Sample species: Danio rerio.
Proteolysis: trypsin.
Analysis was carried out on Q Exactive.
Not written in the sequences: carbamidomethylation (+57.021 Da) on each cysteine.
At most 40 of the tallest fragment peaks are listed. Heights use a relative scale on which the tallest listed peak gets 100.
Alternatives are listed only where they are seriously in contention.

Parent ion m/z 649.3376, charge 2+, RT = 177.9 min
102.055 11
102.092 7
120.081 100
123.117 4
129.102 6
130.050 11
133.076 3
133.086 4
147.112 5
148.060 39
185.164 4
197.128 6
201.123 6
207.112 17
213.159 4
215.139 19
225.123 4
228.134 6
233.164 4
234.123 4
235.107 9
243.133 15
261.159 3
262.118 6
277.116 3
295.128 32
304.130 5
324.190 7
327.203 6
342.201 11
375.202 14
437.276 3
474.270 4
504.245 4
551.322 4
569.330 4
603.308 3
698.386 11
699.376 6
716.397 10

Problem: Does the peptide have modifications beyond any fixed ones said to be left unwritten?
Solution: Nope.

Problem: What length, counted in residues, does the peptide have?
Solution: A total of 11 residues.

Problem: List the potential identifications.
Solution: EIVLNFLSSFE
Estimated confidence: 0.99

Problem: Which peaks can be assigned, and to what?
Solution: 102.055 = a1, 120.081 = imm(F), 130.050 = y1-H2O, 148.060 = y1, 185.164 = IV-CO internal, 201.123 = LS internal, 207.112 = SF-CO internal, 213.159 = IV internal, 215.139 = a2, 225.123 = b2-H2O, 228.134 = LN internal, 233.164 = FL-CO internal, 234.123 = NF-CO internal, 235.107 = SF internal, 243.133 = b2, 261.159 = FL internal, 262.118 = NF internal, 277.116 = y2-H2O, 295.128 = y2, 324.190 = b3-H2O, 327.203 = VLN internal, 342.201 = b3, 375.202 = LNF internal, 437.276 = b4-H2O, 474.270 = VLNF internal, 551.322 = b5-H2O, 569.330 = b5, 698.386 = b6-H2O, 699.376 = b6-NH3, 716.397 = b6

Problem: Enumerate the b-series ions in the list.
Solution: b2, b3, b5 and b6.

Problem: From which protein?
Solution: ATP synthase subunit alpha (atp5fa1, Q08BA1), residues 541 to 551.